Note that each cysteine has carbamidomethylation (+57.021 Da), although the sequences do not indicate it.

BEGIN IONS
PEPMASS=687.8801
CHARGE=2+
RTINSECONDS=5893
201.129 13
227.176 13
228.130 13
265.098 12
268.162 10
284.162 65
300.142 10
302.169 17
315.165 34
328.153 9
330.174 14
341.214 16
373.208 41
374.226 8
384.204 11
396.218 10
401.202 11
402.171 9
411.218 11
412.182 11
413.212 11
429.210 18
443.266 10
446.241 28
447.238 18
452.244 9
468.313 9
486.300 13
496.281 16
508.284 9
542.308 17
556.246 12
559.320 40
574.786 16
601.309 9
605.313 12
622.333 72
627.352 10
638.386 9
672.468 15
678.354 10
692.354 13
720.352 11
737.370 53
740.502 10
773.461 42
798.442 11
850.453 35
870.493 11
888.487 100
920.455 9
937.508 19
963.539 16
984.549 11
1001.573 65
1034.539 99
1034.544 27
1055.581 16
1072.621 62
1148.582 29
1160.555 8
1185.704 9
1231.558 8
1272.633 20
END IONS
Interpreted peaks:
- 508.28: y4
- 622.33: y5 +N
- 737.37: y6 +D
- 850.45: y7 +L
- 1034.54: y9 +PS
- 1148.58: y10 +N
- 574.79: y10²⁺
- 227.18: b2 +IL
- 341.21: b3 +N
- 638.39: b6 +PSL
- 605.31: y5-NH3
- 920.46: y8-NH3
Proposed peptide: ILNPSLDNLGYR
Assignment confidence: 99%
Modifications: none | Calculated monoisotopic mass: 1373.7303 Da | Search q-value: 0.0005 | Measured neutral mass: 1373.746 Da

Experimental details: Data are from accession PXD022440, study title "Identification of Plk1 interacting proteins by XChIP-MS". The sample was sourced from Xenopus laevis. Sample details: material: chromatin immunoprecipitate from sperm nuclei replicated in egg extract; extract: formaldehyde cross-linked chromatin immunoprecipitation, in-gel tryptic digest. The proteins underwent trypsin digestion. Which instrument? TripleTOF 4600.